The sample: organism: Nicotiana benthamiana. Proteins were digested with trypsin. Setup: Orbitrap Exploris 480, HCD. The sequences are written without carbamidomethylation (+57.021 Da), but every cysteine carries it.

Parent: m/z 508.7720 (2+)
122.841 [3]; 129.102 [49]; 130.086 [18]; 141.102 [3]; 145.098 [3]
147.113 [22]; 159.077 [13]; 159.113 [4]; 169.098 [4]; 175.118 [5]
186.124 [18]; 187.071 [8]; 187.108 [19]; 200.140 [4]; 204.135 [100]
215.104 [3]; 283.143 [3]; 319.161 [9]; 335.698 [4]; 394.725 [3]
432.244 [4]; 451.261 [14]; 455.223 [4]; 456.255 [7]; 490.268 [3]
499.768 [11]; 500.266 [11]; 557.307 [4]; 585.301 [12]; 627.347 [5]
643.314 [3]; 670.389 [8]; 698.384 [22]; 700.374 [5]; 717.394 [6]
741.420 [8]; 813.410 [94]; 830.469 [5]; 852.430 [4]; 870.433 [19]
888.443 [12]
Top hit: DAIREIDGK
Estimated confidence: more likely than not, 70%
Could also be: DAIRELDGK [less likely, 30%]
The I/L forms fit the peaks equally well.
Fragment matches under the best match: [(204.135, "y_2"), (813.410, "b_7"), (129.102, "y_1-H2O"), (147.113, "y_1"), (698.384, "b_6"), (870.433, "b_8"), (187.108, "y_2-NH3"), (130.086, "y_1-NH3"), (186.124, "y_2-H2O"), (451.261, "y_8 2+"), (159.077, "a_2"), (585.301, "b_5"), (500.266, "precursor-NH3 2+"), (499.768, "precursor-H2O 2+"), (319.161, "y_3"), (187.071, "b_2"), (670.389, "a_6"), (456.255, "b_4"), (717.394, "y_6"), (830.469, "y_7"), (557.307, "a_5"), (852.430, "b_8-H2O"), (432.244, "y_4")]